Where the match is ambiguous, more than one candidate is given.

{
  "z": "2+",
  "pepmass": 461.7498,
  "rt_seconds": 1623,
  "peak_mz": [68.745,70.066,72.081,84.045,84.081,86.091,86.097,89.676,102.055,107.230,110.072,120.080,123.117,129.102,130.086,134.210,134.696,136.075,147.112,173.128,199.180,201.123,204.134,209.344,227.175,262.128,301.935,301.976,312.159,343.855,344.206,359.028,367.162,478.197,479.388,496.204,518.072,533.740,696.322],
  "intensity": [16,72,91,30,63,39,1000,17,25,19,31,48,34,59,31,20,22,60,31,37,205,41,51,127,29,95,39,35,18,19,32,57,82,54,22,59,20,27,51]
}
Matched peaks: {"147.112": "y1 +K", "204.134": "y2 +G", "367.162": "y3 +M(diox)", "496.204": "y4 +E", "696.322": "y6 +SL", "227.175": "b2 +LL", "129.102": "y1-H2O", "130.086": "y1-NH3", "478.197": "y4-H2O", "199.180": "a2", "173.128": "LS-CO internal", "201.123": "LS internal", "84.045": "E-H2O immonium", "84.081": "K-NH3 immonium", "86.097": "L/I immonium", "102.055": "E immonium"}
Interpretation: LLSLEM(diox)GK - 90%
Elemental formula: C39H71N9O14S | Matched intensity: 66% | Protein: aldehyde dehydrogenase (NAD(+)) (LOC123397407, F2CXB2) | Measured neutral mass: 921.485 Da

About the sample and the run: The study covers Hordeum vulgare and Rhizopus arrhizus. Sample conditions: treatment: solid-state fermentation with Rhizopus oryzae. For digestion, trypsin was used. Instrument: Q Exactive HF, HCD.